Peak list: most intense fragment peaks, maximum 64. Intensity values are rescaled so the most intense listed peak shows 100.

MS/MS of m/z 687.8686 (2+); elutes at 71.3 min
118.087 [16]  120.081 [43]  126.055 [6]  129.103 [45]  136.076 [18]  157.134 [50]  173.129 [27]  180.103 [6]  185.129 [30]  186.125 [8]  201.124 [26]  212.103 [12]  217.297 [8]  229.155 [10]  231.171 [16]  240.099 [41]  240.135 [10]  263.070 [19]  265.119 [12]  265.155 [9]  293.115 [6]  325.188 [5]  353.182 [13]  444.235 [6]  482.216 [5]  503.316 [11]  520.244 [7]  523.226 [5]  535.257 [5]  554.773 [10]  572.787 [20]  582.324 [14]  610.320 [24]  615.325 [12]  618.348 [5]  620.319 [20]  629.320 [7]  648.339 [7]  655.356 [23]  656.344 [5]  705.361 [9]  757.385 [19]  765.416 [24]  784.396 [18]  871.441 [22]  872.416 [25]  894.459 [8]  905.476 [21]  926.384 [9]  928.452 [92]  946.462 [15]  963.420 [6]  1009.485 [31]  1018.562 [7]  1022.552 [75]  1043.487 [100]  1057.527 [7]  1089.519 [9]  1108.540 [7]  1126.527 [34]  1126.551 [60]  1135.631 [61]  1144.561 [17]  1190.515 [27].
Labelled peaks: 118.087 y1+, 120.081 F immonium, 212.103 a2+, 231.171 y2+, 240.099 b2+, 325.188 a3+, 353.182 b3+, 503.316 y5+, 520.244 internal KEFD, 572.787 b10++, 582.324 a5+, 610.320 b5+, 618.348 y6+, 620.319 b11-H2O++, 629.320 b11++, 757.385 b6+, 765.416 y7+, 872.416 b7+, 894.459 y8+, 1022.552 y9+, 1057.527 b9+, 1126.551 b10-H2O+, 1135.631 y10+, 1144.561 b10+
Candidate: [Gln->pyro-Glu]-QQLKEFDGKSLV
Estimated confidence: confident
Next best: nothing close
Calculated mass: 1373.7191 Da; Precursor error: +2.6 ppm; Matched intensity: 41%; Bond coverage: 9 of 11; Measured neutral mass: 1373.723 Da

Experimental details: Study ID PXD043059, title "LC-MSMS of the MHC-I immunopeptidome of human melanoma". Sample source (organism): Homo sapiens. Recorded for this sample: extract: MHC class I immunoprecipitated peptides. The spectra come from peptides that were not subjected to protease digestion. Instrument | orbitrap.